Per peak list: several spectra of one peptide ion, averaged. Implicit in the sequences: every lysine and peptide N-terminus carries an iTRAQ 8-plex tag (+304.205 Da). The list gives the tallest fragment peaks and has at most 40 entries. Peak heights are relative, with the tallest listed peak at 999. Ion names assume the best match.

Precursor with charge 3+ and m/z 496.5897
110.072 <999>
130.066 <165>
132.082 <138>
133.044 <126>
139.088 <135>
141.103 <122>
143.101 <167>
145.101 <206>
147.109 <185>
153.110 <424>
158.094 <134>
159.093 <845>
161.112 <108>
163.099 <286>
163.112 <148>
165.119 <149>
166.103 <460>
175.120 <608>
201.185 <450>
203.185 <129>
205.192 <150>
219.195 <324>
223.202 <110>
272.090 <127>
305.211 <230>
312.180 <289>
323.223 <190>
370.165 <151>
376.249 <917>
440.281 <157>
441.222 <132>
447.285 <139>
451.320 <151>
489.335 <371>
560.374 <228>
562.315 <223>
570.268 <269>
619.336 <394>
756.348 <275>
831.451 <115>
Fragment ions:
m/z 175.120: y1 +R
m/z 312.180: y2 +H
m/z 441.222: y3 +E
m/z 570.268: y4 +E
m/z 756.348: y5 +W
m/z 376.249: b1 +A
m/z 447.285: b2 +A
m/z 562.315: b3 +D
m/z 619.336: b4 +G
m/z 158.094: y1-17
m/z 370.165: y5-17^2
m/z 110.072: H immonium
m/z 159.093: W immonium
m/z 305.211: cleaved tag
Ranking:
- AADGLWEEHR, probability 99%
Modified residues: only the fixed ones
Formula: C58[13C]7H98N19[15N]O20
Matched intensity: 51%
Protein's organism: Escherichia coli
Order taken from the database: none

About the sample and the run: Species sampled: Escherichia coli. Fragmented by HCD.